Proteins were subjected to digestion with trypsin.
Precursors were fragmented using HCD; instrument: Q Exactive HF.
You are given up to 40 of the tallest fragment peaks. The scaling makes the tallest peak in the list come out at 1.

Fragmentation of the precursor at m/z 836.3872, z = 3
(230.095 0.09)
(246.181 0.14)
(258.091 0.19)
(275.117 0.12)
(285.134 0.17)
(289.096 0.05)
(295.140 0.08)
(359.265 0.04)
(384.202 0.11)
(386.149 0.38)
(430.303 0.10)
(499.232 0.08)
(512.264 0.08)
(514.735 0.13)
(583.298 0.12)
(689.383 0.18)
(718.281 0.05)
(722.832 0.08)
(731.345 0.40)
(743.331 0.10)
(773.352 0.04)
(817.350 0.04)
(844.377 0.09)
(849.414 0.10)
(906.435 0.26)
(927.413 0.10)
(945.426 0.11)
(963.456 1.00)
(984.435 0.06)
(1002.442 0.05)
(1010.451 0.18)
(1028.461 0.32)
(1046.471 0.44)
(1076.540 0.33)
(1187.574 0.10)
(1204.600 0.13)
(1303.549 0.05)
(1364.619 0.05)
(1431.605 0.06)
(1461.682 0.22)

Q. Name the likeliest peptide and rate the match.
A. FHVQAC(cam)TTTPC(cam)QLGGC(cam)GSDAIVK
Match probability: 99%

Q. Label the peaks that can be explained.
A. 230.095 (internal PC(cam)-28), 246.181 (y2), 258.091 (internal PC(cam)), 285.134 (b2), 289.096 (internal C(cam)Q), 359.265 (y3), 384.202 (b3), 386.149 (internal PC(cam)Q), 430.303 (y4), 499.232 (internal PC(cam)QL), 512.264 (b4), 514.735 (b9-18^2+), 583.298 (b5), 689.383 (y7), 722.832 (y14-17^2+), 731.345 (y14^2+), 743.331 (b6), 773.352 (y15-17^2+), 844.377 (b7), 849.414 (y8), 906.435 (y9), 927.413 (b8-18), 945.426 (b8), 963.456 (y10), 1028.461 (b9-18), 1046.471 (b9), 1076.540 (y11), 1187.574 (y12-17), 1204.600 (y12), 1303.549 (b11), 1364.619 (y13), 1431.605 (b12), 1461.682 (y14)

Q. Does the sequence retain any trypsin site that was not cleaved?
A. Zero missed sites.